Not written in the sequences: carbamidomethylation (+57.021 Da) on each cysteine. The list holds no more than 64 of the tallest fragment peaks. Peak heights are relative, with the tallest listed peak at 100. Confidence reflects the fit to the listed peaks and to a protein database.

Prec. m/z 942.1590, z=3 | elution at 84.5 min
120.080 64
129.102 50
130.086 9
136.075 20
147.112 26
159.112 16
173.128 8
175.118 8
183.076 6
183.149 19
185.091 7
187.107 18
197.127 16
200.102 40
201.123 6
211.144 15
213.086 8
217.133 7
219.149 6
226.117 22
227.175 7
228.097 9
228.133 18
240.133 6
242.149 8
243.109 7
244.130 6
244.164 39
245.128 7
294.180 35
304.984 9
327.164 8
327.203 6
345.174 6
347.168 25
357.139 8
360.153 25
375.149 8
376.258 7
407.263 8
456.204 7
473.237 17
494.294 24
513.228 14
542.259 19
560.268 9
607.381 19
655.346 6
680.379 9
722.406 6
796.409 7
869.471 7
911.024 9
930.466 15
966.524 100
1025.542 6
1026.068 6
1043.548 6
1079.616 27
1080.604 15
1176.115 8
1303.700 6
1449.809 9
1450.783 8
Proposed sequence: VSGTEGPFGTSNIKEQLLPFDLSIFK
ID confidence: 99%
Mods: none | Chemical formula: C130H202N30O40 | Calculated mass: 2823.4695 Da | Share of listed intensity explained: 66% | Backbone bonds with an ion: 14 of 25 | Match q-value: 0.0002 | Protein's organism: Mus musculus | Order not fixed by the main ion series: V1-S2, G6-K14, E15-L17
Identified fragments:
  966.524 y8
  120.080 immonium F
  129.102 y1-H2O
  294.180 y2
  1079.616 y9
  147.112 y1
  360.153 int PFD
  494.294 y4
  226.117 b3-H2O
  183.149 int LP-CO
  607.381 y5
  228.133 int NI
  187.107 b2
  473.237 int LPFD
  159.112 a2
  211.144 int LP
  513.228 b6-H2O
  1449.809 y12
  130.086 y1-NH3
  560.268 int PFDLS
  173.128 int LS-CO
  375.149 int SGTE
  327.164 b4-H2O
  1176.115 y21(2+)
  242.149 int QL
  407.263 y3
  869.471 y7
  217.133 int PF-CO
  456.204 b5-H2O
  227.175 int LL
  245.128 int PF
  345.174 b4
  722.406 y6
  201.123 int LS
  244.130 b3

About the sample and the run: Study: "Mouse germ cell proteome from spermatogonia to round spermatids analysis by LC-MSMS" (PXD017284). The sample was prepared from Mus musculus. The sample: material: male germ cells; fraction: fraction 5. Digestion of the proteins employed trypsin. Acquired on Q Exactive HF with HCD.